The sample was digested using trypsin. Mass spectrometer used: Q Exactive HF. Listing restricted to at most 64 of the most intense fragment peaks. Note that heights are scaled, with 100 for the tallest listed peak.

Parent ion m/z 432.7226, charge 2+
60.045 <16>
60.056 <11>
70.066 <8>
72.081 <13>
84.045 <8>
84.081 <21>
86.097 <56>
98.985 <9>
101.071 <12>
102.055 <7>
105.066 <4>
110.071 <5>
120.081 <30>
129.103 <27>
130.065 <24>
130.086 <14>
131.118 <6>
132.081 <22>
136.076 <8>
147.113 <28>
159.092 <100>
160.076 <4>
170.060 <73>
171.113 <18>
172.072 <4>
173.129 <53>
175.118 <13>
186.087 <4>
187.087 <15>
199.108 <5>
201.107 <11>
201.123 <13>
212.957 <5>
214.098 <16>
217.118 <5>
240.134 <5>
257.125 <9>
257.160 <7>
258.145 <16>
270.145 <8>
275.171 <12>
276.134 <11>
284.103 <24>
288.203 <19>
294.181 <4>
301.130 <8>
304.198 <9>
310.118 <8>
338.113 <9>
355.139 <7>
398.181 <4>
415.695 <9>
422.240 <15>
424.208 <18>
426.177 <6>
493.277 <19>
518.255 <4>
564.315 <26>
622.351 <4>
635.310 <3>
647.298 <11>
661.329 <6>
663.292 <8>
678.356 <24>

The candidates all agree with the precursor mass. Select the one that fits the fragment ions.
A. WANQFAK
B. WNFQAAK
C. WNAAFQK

C

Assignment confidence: 99%
Peaks accounted for:
84.045,imm(Q-NH3)
84.081,imm(K-NH3)
101.071,imm(Q)
120.081,imm(F)
129.103,y1-H2O
130.086,y1-NH3
147.113,y1
159.092,imm(W)
257.125,NAA internal
257.160,y2-H2O
258.145,y2-NH3
275.171,y2
284.103,b2-NH3
301.130,b2
355.139,b3-NH3
422.240,y3
424.208,precursor-NH3 2+
426.177,b4-NH3
493.277,y4
564.315,y5
661.329,y6-NH3
678.356,y6